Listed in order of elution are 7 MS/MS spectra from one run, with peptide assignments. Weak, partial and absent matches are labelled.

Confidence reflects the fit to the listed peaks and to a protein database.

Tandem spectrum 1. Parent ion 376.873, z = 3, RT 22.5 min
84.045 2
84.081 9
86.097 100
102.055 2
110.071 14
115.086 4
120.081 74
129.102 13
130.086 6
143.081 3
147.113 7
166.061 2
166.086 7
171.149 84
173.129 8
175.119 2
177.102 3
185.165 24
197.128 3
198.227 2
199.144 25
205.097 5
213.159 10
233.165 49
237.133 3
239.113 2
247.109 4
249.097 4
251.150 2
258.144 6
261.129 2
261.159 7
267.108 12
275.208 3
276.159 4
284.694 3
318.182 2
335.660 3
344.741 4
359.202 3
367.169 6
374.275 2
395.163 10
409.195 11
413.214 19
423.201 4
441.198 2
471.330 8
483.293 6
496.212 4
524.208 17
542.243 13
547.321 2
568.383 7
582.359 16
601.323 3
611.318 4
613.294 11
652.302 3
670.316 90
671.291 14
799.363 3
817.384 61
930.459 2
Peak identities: 147.113 = y1 | 413.214 = y3 | 613.294 = y5 | 670.316 = y6 | 335.660 = y6++ | 817.384 = y7 | 409.195 = y7++ | 930.459 = y8 | 199.144 = b2 | 129.102 = y1-H2O | 130.086 = y1-NH3 | 258.144 = y2-H2O | 652.302 = y6-H2O | 171.149 = a2 | 177.102 = int(FG-CO) | 185.165 = int(VL-CO) | 205.097 = int(FG) | 213.159 = int(VL) | 233.165 = int(LF-CO) | 239.113 = int(EH-CO) | 249.097 = int(EH-H2O) | 261.159 = int(LF) | 267.108 = int(EH) | 318.182 = int(LFG) | 84.045 = immonium E-H2O | 84.081 = immonium K-NH3 | 86.097 = immonium L/I | 102.055 = immonium E | 110.071 = immonium H | 120.081 = immonium F
Proposed peptide: VVLFGAEHEK
Certainty: 99%
Modified residues: none
Molecular formula: C52H81N13O15
Theoretical neutral mass: 1127.5975 Da
Protein match: Nitroreductase domain-containing protein (SMACR_02558, A0A8S8ZEZ1)
Protein positions: 118-127
Order not fixed by the main ion series: A6-E7, H8-E9

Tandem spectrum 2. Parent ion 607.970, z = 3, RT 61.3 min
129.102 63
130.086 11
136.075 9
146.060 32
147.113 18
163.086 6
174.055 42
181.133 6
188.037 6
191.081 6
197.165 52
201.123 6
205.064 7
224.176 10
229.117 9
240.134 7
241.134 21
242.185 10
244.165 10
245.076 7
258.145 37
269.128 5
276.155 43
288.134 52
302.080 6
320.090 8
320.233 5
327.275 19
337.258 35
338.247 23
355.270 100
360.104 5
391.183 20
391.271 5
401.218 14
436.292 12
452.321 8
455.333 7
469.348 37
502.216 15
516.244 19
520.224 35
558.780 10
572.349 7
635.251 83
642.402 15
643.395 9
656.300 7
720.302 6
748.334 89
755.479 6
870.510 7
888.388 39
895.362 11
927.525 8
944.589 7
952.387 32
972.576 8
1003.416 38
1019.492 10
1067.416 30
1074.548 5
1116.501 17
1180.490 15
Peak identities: 147.113 = y1 | 276.155 = y2 | 391.183 = y3 | 520.224 = y4 | 635.251 = y5 | 748.334 = y6 | 895.362 = y7 | 952.387 = y8 | 1067.416 = y9 | 1180.490 = y10 | 242.185 = b2 | 355.270 = b3 | 452.321 = b4 | 642.402 = b5 | 755.479 = b6 | 870.510 = b7 | 927.525 = b8 | 1074.548 = b9 | 129.102 = y1-H2O | 130.086 = y1-NH3 | 258.145 = y2-H2O | 502.216 = y4-H2O | 888.388 = y8-CH4SO | 1003.416 = y9-CH4SO | 1116.501 = y10-CH4SO | 224.176 = b2-H2O | 337.258 = b3-H2O | 338.247 = b3-NH3 | 327.275 = a3 | 201.123 = int(LD-CO) | 205.064 = int(GM[Oxidation]) | 229.117 = int(LD) | 245.076 = int(DE) | 288.134 = int(PW[Trp->Kynurenin]) | 320.090 = int(DGM[Oxidation]) | 360.104 = int(DED) | 401.218 = int(LPW[Trp->Kynurenin]) | 516.244 = int(PW[Trp->Kynurenin]LD) | 720.302 = int(PW[Trp->Kynurenin]LDGM[Oxidation])
Proposed peptide: KLLPW[Trp->Kynurenin]LDGM[Oxidation]LDEDEK
Certainty: 90%
Modified residues: oxidation to kynurenine on W5 and oxidation on M9
Molecular formula: C80H128N18O28S
Theoretical neutral mass: 1820.8866 Da
Protein match: Fructose-bisphosphate aldolase (SMACR_08213, A0A8S8ZDL3)
Protein positions: 117-131
Order not fixed by the main ion series: K1-L2

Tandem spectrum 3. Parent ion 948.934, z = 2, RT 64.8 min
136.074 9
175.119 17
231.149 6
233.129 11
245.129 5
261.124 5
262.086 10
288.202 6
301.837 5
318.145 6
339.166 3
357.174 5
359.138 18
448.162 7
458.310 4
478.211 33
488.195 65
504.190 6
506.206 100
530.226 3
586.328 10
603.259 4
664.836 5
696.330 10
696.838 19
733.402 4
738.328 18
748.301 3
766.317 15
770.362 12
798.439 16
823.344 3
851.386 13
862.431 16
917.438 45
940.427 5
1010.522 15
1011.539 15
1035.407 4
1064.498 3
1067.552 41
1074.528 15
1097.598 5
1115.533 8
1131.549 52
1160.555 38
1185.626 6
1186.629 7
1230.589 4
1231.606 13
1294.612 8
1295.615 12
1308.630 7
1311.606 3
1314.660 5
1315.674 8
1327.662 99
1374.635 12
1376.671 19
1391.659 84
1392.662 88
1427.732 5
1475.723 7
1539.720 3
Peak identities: 175.119 = y1 | 288.202 = y2 | 458.310 = y4 | 733.402 = y6 | 862.431 = y7 | 1074.528 = y9 | 1131.549 = y10 | 1294.612 = y11 | 1391.659 = y12 | 696.330 = y12++ | 359.138 = b3 | 506.206 = b4 | 603.259 = b5 | 766.317 = b6 | 823.344 = b7 | 1035.407 = b9 | 1010.522 = y9-CH4SO | 1067.552 = y10-CH4SO | 1327.662 = y12-CH4SO | 1374.635 = y12-NH3 | 488.195 = b4-H2O | 748.301 = b6-H2O | 478.211 = a4 | 738.328 = a6 | 940.427 = p-NH3++ | 233.129 = int(PY-CO) | 245.129 = int(FP) | 261.124 = int(PY) | 318.145 = int(PYG) | 530.226 = int(PYGPD) | 136.074 = immonium Y | 1295.615 = y11 13C | 1392.662 = y12 13C
Proposed peptide: C[Pyro-carbamidomethyl]SKFPYGPDEQM[Oxidation]GIIR
Certainty: 70%

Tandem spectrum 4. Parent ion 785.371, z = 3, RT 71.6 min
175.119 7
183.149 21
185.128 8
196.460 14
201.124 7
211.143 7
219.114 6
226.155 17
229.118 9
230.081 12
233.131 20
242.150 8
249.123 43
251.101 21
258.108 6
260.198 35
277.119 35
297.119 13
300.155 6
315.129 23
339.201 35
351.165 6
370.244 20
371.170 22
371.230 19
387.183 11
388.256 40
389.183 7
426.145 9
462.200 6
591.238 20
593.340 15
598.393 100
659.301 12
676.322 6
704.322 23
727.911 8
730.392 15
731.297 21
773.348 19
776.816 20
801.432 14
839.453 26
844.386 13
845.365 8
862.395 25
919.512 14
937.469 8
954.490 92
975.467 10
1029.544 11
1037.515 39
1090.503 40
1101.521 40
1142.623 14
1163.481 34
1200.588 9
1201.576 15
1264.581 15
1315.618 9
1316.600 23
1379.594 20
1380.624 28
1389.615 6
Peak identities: 260.198 = y2 | 388.256 = y3 | 598.393 = y5 | 839.453 = y8 | 954.490 = y9 | 1101.521 = y10 | 1264.581 = y11 | 1379.594 = y12 | 277.119 = b2 | 462.200 = b4 | 591.238 = b5 | 704.322 = b6 | 862.395 = b8 | 975.467 = b9 | 1090.503 = b10 | 370.244 = y3-H2O | 371.230 = y3-NH3 | 937.469 = y9-NH3 | 1200.588 = y11-CH4SO | 1315.618 = y12-CH4SO | 773.348 = b7-H2O | 844.386 = b8-H2O | 845.365 = b8-NH3 | 249.123 = a2 | 183.149 = int(PI-CO) | 185.128 = int(AI) | 201.124 = int(LS) | 211.143 = int(PI) | 229.118 = int(ID) | 242.150 = int(IQ) | 258.108 = int(QE) | 297.119 = int(EGQ-H2O) | 300.155 = int(AID) | 315.129 = int(EGQ) | 339.201 = int(PIQ) | 387.183 = int(SAID)
Proposed peptide: FEGQELSAIDYM[Oxidation]DD[Dehydrated]GSPIQLK
Certainty: 70%
Other candidates: FEGQELSAIDYM[Oxidation]DDGS[Dehydrated]PIQLK - 15%
Protein match: 5-oxoprolinase (SMACR_03136, A0A8S8ZXX1)
Protein positions: 1018-1038

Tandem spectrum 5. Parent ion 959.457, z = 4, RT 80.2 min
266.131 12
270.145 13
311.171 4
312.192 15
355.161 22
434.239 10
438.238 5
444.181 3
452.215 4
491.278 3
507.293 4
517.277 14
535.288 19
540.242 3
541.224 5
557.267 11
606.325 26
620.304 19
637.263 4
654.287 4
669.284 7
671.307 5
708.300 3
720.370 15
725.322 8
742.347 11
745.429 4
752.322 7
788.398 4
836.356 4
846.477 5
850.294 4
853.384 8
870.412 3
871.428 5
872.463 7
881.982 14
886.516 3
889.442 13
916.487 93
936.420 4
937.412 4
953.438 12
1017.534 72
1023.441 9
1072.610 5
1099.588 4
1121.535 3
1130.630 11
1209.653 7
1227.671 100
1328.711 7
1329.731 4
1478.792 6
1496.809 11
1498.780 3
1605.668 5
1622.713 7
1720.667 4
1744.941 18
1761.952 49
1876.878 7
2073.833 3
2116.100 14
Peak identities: 438.238 = y4 | 606.325 = y6 | 720.370 = y7 | 916.487 = y9 | 1017.534 = y10 | 1130.630 = y11 | 1227.671 = y12 | 1328.711 = y13 | 1496.809 = y15 | 1761.952 = y18 | 2116.100 = y21 | 444.181 = b4 | 557.267 = b5 | 671.307 = b6 | 742.347 = b7 | 870.412 = b9 | 2073.833 = b20 | 1209.653 = y12-H2O | 1478.792 = y15-H2O | 1744.941 = y18-NH3 | 872.463 = y18-H2O++ | 540.242 = b5-NH3 | 654.287 = b6-NH3 | 725.322 = b7-NH3 | 853.384 = b9-NH3 | 953.438 = b10-H3PO4 | 1121.535 = b12-H3PO4 | 270.145 = int(PAT) | 311.171 = int(PVN) | 312.192 = int(TPI) | 355.161 = int(PQE) | 434.239 = int(PPAPA) | 452.215 = int(PQEP) | 535.288 = int(PPAPAT) | 541.224 = int(PAADAD) | 620.304 = int(PQEPPA)
Proposed peptide: SNQNLNAGAT[Phospho]PAADADQPQEPPAPATPITPVNPASFGK
Certainty: 75%
Other candidates: SNQNLNAGAT[Phospho]PAADADQPQEPPAPATPITPVNAPSFGK - 5%

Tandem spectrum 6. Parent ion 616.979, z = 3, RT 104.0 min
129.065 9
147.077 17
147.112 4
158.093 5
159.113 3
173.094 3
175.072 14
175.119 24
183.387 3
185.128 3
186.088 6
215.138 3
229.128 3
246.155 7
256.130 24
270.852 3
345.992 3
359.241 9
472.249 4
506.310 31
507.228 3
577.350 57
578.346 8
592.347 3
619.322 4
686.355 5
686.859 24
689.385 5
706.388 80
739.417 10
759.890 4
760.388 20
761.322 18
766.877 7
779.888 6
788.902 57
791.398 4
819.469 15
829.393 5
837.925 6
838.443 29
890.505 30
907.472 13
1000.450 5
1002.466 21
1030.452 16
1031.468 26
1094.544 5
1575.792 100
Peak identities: nothing assigned
Proposed peptide: unknown

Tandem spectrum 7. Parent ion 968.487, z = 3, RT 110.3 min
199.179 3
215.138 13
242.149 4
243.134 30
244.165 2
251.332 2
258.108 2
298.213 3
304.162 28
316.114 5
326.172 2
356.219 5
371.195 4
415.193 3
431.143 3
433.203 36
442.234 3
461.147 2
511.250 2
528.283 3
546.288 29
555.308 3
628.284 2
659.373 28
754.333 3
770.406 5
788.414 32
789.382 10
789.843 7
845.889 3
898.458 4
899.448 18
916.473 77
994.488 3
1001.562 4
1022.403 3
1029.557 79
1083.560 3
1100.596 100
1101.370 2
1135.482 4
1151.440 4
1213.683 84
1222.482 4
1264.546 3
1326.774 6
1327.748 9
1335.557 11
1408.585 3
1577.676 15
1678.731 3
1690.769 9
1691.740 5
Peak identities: nothing assigned
Proposed peptide: unassigned

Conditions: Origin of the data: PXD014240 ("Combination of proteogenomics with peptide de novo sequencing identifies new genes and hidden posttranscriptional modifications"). Source organism: Sordaria macrospora. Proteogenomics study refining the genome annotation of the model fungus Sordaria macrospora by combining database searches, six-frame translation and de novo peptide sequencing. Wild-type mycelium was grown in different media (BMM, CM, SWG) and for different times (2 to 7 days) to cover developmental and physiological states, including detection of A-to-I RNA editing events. Experimental condition: strain: R19027 (wild type); genotype: wild type; genome: PRJNA391581; material: mycelium; time: 7 days; medium: BMM liquid medium; method: trypsin digestion, pH 8. Digestion enzyme: trypsin.